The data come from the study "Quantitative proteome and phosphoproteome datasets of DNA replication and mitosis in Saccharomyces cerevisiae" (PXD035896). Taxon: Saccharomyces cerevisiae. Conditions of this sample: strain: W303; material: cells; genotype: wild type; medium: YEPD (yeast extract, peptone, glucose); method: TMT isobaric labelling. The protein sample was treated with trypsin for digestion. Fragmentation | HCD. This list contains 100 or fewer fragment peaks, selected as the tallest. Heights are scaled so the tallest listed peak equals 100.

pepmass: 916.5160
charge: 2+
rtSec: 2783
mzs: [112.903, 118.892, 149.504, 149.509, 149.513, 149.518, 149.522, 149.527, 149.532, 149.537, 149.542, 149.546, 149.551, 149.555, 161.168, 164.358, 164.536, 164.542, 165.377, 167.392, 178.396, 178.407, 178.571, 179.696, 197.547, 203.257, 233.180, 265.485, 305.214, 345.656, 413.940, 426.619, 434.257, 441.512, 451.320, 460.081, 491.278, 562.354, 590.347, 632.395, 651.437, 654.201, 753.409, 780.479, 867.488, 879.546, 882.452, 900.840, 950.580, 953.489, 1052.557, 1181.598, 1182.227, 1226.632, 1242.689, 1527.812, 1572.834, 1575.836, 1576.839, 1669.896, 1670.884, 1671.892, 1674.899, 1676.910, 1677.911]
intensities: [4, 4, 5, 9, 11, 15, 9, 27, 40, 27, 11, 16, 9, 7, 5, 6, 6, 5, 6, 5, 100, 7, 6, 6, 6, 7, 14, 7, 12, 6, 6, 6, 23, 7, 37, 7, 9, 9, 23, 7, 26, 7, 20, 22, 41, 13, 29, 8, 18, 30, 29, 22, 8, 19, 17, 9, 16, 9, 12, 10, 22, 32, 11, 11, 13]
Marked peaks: 305.214 (tag ion); 434.257 (b1); 451.320 (y1); 491.278 (b2); 562.354 (a3); 590.347 (b3); 651.437 (y3); 753.409 (b4); 780.479 (y4); 879.546 (y5); 882.452 (b5); 950.580 (y6); 953.489 (b6); 1052.557 (b7); 1181.598 (b8); 1242.689 (y8)
Match: [TMTpro]-EGVYEAVESLK[TMTpro]
Confidence: 99%
Also possible: none found
Mods: a TMTpro tag on the N-terminus and a TMTpro tag on K11
Molecular formula: C70[13C]14H136N14[15N]4O26
Monoisotopic mass: 1831.0224 Da
Share of listed intensity explained: 34%
Backbone bonds with an ion: 9 of 10
Source protein: Isocitrate dehydrogenase [NAD] subunit 1, mitochondrial (IDH1, P28834)
Protein positions: 72-82
Observed mass: 1831.017 Da